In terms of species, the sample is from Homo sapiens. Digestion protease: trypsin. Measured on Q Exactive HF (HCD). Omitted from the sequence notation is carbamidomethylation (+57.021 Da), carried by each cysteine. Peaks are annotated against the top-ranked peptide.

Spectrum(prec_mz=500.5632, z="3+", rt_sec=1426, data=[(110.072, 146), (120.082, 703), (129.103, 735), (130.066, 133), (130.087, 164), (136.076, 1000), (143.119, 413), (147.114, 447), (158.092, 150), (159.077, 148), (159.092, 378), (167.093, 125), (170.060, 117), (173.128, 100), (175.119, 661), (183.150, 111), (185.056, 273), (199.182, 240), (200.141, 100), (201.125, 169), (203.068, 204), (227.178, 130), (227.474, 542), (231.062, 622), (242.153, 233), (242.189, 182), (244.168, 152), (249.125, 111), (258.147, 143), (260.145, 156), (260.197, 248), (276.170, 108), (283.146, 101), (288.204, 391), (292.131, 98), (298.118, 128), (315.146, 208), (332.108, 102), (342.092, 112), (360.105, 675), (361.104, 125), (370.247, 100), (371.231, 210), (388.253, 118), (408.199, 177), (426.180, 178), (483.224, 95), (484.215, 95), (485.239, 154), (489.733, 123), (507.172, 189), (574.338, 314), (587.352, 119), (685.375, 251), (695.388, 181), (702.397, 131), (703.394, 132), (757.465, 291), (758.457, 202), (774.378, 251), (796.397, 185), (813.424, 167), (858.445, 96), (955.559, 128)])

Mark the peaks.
{"147.114": "y1", "260.197": "y2", "388.253": "y3", "574.338": "y4", "702.397": "y5", "231.062": "b2", "360.105": "b3", "507.172": "b4", "129.103": "y1-H2O", "130.087": "y1-NH3", "242.189": "y2-H2O", "370.247": "y3-H2O", "371.231": "y3-NH3", "685.375": "y5-NH3", "813.424": "y6-NH3", "342.092": "b3-H2O", "203.068": "a2", "332.108": "a3", "242.153": "QL internal", "292.131": "YQ internal", "315.146": "QW internal", "120.082": "immonium F", "136.076": "immonium Y", "159.092": "immonium W"}

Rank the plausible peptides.
DDEFYQQWQLK
Chance of being right: 0.99
Other candidates: none

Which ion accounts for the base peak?
The signal at m/z 136.076 corresponds to immonium Y, namely the immonium ion of tyrosine.

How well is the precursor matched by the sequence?
The calculated m/z comes out at 500.5649, for an error of -3.4 ppm.

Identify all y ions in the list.
y1, y2, y3, y4 and y5.

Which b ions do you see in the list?
b2, b3 and b4.